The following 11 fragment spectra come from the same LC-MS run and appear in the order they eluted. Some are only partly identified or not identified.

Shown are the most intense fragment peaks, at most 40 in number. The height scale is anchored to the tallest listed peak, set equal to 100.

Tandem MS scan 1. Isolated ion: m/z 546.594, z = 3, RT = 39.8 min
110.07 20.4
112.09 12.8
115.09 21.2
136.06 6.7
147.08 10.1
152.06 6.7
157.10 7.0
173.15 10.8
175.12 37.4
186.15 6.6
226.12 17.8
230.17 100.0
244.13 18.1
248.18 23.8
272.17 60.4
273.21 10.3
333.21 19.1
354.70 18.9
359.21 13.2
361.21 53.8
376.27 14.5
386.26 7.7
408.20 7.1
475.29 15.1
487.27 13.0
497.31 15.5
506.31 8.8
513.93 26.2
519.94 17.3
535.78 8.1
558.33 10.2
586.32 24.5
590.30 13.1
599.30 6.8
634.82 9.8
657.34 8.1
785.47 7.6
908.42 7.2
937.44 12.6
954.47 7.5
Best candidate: [TMT6plex]-MPQPSSGRES[Phospho]PR
Confidence: 0.85
Not ruled out: other (confidence 0.15)
Modified residues: a TMT 6/10/11-plex tag on the N-terminus and phosphorylation on S10; Precursor neutral mass: 1636.760 Da
Interpreted peaks: imm R-17 (112.09); y1 (175.12); intact tag (230.17); y2 (272.17); a1 (333.21); b1 (361.21); precursor-98^3+ (513.93); b8^2+ (535.78); a3 (558.33); b3 (586.32); y11-98^2+ (590.30); b10-98^2+ (634.82); y9-98 (954.47)

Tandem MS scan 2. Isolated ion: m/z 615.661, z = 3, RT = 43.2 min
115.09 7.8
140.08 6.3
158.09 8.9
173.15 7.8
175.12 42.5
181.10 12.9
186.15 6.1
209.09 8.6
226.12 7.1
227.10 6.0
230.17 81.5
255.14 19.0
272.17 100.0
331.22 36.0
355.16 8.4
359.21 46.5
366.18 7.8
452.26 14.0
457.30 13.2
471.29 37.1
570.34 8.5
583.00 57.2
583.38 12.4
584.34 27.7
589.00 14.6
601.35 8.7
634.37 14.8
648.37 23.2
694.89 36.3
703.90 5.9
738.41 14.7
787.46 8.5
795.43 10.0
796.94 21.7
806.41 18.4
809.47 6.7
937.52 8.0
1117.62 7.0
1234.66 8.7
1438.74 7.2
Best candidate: [TMT6plex]-EPQK[TMT6plex]PEQPT[Phospho]PR
Confidence: 0.99
Not ruled out: -
Modified residues: a TMT 6/10/11-plex tag on the N-terminus, a TMT 6/10/11-plex tag on K4 and phosphorylation on T9; Precursor neutral mass: 1843.961 Da
Interpreted peaks: y1-17 (158.09); y1 (175.12); int(PE-18) (209.09); int(PQ) (226.12); int(PE) (227.10); intact tag (230.17); y2-17 (255.14); y2 (272.17); a1 (331.22); int(PEQ) (355.16); b1 (359.21); y4-98 (452.26); b4^2+ (471.29); precursor-98^3+ (583.00); int(PQK[TMT6plex]) (583.38); b6^2+ (584.34); b7^2+ (648.37); y10-98^2+ (694.89); b9-98^2+ (738.41); y7-98 (806.41); int(PQK[TMT6plex]PE) (809.47); int(PQK[TMT6plex]PEQ) (937.52)

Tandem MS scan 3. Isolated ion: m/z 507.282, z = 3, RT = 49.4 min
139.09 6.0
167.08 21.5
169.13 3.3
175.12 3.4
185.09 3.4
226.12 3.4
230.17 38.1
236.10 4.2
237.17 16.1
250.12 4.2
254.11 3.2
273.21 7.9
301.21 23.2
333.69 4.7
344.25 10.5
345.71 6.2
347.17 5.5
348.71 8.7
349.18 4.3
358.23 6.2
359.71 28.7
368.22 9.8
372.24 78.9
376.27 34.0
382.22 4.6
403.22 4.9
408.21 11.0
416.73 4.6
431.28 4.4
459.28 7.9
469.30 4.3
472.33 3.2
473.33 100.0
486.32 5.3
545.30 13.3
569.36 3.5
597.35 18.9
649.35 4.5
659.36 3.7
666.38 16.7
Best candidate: [TMT6plex]-AAPQS[Phospho]PSVPK[TMT6plex]
Confidence: 0.98
Not ruled out: -
Modified residues: a TMT 6/10/11-plex tag on the N-terminus, phosphorylation on S5 and a TMT 6/10/11-plex tag on K10; Precursor neutral mass: 1518.824 Da
Interpreted peaks: int(PS-18) (167.08); int(PS) (185.09); int(PQ) (226.12); intact tag (230.17); y2^2+ (237.17); a1 (273.21); b1 (301.21); a2 (344.25); b2 (372.24); y1 (376.27); b3 (469.30); y2 (473.33); a4 (569.36); b4 (597.35); b5-98 (666.38)

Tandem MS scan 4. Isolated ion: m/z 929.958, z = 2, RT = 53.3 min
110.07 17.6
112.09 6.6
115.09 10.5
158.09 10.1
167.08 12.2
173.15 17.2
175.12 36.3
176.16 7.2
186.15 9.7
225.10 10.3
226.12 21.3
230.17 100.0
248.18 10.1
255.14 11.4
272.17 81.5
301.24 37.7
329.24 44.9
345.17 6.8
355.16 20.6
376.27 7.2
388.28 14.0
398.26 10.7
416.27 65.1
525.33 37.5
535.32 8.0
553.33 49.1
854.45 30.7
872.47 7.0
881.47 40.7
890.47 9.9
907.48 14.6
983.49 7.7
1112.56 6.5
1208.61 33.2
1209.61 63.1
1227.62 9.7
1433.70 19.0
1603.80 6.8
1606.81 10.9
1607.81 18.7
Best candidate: [TMT6plex]-VSHPQEPMLTAS[Phospho]PR
Confidence: 0.90
Not ruled out: [TMT6plex]-VSHPQEPMLT[Phospho]ASPR (confidence 0.10)
The site of the modification is ambiguous.
Modified residues: a TMT 6/10/11-plex tag on the N-terminus and phosphorylation on S12; Precursor neutral mass: 1857.901 Da
Interpreted peaks, taking the likeliest candidate: imm H (110.07); imm R-17 (112.09); y1-17 (158.09); y1 (175.12); int(SH) (225.10); int(PQ) (226.12); intact tag (230.17); y2-17 (255.14); y2 (272.17); a1 (301.24); b1 (329.24); int(PQE) (355.16); a2 (388.28); b2-18 (398.26); b2 (416.27); a3 (525.33); b3-18 (535.32); b3 (553.33); y8-98 (854.45); b6 (907.48); y9-98 (983.49); y11-98 (1208.61)

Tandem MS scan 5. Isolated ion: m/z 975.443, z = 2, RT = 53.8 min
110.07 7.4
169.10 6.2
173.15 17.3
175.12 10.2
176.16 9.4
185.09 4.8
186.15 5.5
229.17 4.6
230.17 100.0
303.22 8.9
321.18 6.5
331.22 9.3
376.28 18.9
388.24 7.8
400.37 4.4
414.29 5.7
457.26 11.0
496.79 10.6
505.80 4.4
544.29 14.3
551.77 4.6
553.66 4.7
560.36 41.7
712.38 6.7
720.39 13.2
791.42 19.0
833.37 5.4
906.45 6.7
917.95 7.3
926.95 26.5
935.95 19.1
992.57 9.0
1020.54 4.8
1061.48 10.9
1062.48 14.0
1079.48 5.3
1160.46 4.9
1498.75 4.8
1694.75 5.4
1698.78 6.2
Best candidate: [TMT6plex]-TGS[Phospho]C[Carbamidomethyl]SELDAC[Carbamidomethyl]PSK[TMT6plex]
Confidence: 0.80
Not ruled out: [TMT6plex]-TGSC[Carbamidomethyl]S[Phospho]ELDAC[Carbamidomethyl]PSK[TMT6plex] (confidence 0.20)
The site of the modification is ambiguous.
Precursor neutral mass: 1948.871 Da
Interpreted peaks, taking the likeliest candidate: intact tag (230.17); a1 (303.22); b1 (331.22); y1 (376.28); b2 (388.24); b3-98 (457.26); y3 (560.36); y4 (720.39); y5 (791.42); b6-98 (833.37); y6 (906.45); b8-98 (1061.48); b8-98 M+1 (1062.48)

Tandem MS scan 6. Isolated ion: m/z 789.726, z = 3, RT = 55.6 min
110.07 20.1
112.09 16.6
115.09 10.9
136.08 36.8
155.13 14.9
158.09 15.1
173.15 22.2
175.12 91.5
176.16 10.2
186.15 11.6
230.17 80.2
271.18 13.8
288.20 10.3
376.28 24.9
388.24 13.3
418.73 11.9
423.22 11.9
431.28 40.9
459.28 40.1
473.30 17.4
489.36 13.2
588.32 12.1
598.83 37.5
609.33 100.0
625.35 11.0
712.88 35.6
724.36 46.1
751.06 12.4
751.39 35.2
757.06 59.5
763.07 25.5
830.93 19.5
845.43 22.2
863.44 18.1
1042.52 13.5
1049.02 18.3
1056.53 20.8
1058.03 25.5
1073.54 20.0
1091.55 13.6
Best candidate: [TMT6plex]-SRS[Phospho]TSDLDK[TMT6plex]DDASYLR
Confidence: 0.40
Not ruled out: [TMT6plex]-SRST[Phospho]SDLDK[TMT6plex]DDASYLR (confidence 0.25); [TMT6plex]-SRSTS[Phospho]DLDK[TMT6plex]DDASYLR (confidence 0.20); other (confidence 0.15)
The site of the modification is ambiguous.
Precursor neutral mass: 2366.156 Da
Interpreted peaks, taking the likeliest candidate: imm R-17 (112.09); imm Y (136.08); y1-17 (158.09); y1 (175.12); intact tag (230.17); y2-17 (271.18); y2 (288.20); b6-98^2+ (423.22); b2 (473.30); int(DK[TMT6plex]D) (588.32); y8^2+ (598.83); y5 (609.33); y10^2+ (712.88); y6 (724.36); precursor-98^3+ (757.06); b11-98^2+ (830.93); b6-98 (845.43); b8-98 (1073.54)

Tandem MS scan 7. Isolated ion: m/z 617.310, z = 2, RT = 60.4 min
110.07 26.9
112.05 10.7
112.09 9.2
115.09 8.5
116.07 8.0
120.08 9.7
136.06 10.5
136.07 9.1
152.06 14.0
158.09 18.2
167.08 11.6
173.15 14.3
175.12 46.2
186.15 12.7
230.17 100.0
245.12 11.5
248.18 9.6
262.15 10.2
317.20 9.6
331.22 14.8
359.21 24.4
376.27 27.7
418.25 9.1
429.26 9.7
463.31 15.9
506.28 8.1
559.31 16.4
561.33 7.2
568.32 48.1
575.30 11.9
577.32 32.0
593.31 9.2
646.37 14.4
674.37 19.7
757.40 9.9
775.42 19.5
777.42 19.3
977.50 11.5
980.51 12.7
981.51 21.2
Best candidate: [TMT6plex]-EFS[Phospho]VTVSR
Confidence: 0.65
Not ruled out: [TMT6plex]-EFSVT[Phospho]VSR (confidence 0.30)
The site of the modification is ambiguous.
Precursor neutral mass: 1232.605 Da
Interpreted peaks, taking the likeliest candidate: imm R-17 (112.09); imm F (120.08); y1-17 (158.09); y1 (175.12); intact tag (230.17); y2-17 (245.12); y2 (262.15); a1 (331.22); b1 (359.21); b2 (506.28); y5 (561.33); precursor-98^2+ (568.32); b3-98 (575.30); b4-98 (674.37); b5-98 (775.42); y7-98 (777.42)

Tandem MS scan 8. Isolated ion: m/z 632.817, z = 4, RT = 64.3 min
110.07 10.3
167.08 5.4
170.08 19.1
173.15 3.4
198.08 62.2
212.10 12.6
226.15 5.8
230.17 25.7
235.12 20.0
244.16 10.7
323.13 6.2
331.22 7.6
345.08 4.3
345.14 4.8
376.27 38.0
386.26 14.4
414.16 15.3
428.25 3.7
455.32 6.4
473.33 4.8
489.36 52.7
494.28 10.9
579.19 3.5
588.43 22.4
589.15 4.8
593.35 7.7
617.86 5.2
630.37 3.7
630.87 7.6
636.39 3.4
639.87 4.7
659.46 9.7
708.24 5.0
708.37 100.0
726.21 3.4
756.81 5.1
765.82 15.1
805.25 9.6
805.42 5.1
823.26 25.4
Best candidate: [TMT6plex]-TYVDPHTY[Phospho]EDPNQAVLK[TMT6plex]
Confidence: 0.55
Not ruled out: [TMT6plex]-TYVDPHT[Phospho]YEDPNQAVLK[TMT6plex] (confidence 0.45)
The site of the modification is ambiguous.
Precursor neutral mass: 2527.239 Da
Interpreted peaks, taking the likeliest candidate: imm H (110.07); int(PN) (212.10); intact tag (230.17); int(PH) (235.12); b1 (331.22); int(TY[Phospho]) (345.08); y1 (376.27); y2 (489.36); b2 (494.28); int(PHTY[Phospho]) (579.19); y3 (588.43); int(TY[Phospho]ED) (589.15); b3 (593.35); y4 (659.46); int(PHTY[Phospho]E) (708.24); b4 (708.37); b10-18^2+ (756.81); b10^2+ (765.82); b5 (805.42); int(PHTY[Phospho]ED) (823.26)

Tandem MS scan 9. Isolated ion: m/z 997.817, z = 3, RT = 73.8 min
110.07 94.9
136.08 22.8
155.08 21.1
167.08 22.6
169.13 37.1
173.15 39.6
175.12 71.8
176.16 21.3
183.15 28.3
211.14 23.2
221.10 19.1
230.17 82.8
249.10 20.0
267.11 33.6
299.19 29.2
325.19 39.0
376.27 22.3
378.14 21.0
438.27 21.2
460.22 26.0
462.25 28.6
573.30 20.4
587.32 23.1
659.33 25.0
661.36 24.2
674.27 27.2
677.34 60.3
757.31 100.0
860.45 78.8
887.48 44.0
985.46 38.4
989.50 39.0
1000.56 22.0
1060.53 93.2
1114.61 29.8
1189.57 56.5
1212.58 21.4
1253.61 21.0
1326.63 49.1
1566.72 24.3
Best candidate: [TMT6plex]-S[Phospho]YNTPLLNPVQEHEAEGAAAGGTSIR
Confidence: 0.98
Not ruled out: -
Modified residues: a TMT 6/10/11-plex tag on the N-terminus and phosphorylation on S1; Precursor neutral mass: 2990.429 Da
Interpreted peaks: imm H (110.07); imm Y (136.08); y1 (175.12); int(PL-28) (183.15); int(PL) (211.14); intact tag (230.17); int(EH-18) (249.10); int(EH) (267.11); int(LNP) (325.19); int(PLLN) (438.27); b2-98 (462.25); y6-17 (573.30); y7 (661.36); b3 (674.27); b4-98 (677.34); b4-18 (757.31); y10 (860.45); b6-98 (887.48); b6 (985.46); y11 (989.50); b7-98 (1000.56); y12 (1060.53); b8-98 (1114.61); y13 (1189.57); b8 (1212.58); y14 (1326.63)

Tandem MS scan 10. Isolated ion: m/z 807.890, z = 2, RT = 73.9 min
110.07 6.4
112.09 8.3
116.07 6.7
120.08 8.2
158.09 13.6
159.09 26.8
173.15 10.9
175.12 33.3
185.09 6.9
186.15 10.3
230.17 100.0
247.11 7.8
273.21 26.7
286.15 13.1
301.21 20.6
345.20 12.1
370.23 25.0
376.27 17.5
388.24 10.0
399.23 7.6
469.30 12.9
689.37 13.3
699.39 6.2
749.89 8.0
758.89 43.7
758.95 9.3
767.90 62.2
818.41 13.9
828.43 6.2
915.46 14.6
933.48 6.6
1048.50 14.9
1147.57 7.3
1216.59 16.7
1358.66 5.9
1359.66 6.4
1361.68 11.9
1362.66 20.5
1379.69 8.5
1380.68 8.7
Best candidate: [TMT6plex]-AS[Phospho]VTEESWLGAR
Confidence: 0.99
Not ruled out: -
Modified residues: a TMT 6/10/11-plex tag on the N-terminus and phosphorylation on S2; Precursor neutral mass: 1613.765 Da
Interpreted peaks: imm R-17 (112.09); y1-17 (158.09); imm W (159.09); y1 (175.12); intact tag (230.17); a1 (273.21); y3-17 (286.15); b1 (301.21); b2-98 (370.23); y4-17 (399.23); b3-98 (469.30); y6 (689.37); b5-98 (699.39); precursor-98^2+ (758.89); y7 (818.41); b6-98 (828.43); b7-98 (915.46); y9 (1048.50); y10 (1147.57); y11-98 (1216.59)

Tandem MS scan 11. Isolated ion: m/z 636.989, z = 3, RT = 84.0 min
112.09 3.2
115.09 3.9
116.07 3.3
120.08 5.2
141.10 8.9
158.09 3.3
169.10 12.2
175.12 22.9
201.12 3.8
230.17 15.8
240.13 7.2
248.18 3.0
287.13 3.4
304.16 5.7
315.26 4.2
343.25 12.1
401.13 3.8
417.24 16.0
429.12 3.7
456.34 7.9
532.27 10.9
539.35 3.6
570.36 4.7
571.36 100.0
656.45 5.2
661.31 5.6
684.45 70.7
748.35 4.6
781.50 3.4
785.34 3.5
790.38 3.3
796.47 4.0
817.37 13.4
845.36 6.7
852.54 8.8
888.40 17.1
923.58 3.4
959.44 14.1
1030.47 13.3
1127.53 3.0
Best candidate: [TMT6plex]-LLDLPAAAS[Phospho]SEDIER
Confidence: 0.95
Not ruled out: -
Modified residues: a TMT 6/10/11-plex tag on the N-terminus and phosphorylation on S9; Precursor neutral mass: 1907.945 Da
Interpreted peaks: imm R-17 (112.09); int(PA-28) (141.10); y1-17 (158.09); int(PA) (169.10); y1 (175.12); intact tag (230.17); int(PAA) (240.13); y2-17 (287.13); y2 (304.16); a1 (315.26); b1 (343.25); y3 (417.24); b2 (456.34); y4 (532.27); b3 (571.36); a4 (656.45); y5 (661.31); b4 (684.45); y6 (748.35); b5 (781.50); y7-98 (817.37); b6 (852.54); y8-98 (888.40); b7 (923.58); y9-98 (959.44); y10-98 (1030.47); y11-98 (1127.53)

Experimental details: This sample is of Homo sapiens origin. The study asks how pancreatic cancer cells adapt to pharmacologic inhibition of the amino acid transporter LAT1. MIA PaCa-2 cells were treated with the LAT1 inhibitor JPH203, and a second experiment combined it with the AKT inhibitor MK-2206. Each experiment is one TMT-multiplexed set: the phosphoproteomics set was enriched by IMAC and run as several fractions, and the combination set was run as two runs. The protease here was trypsin. Note that the instrument was Q Exactive.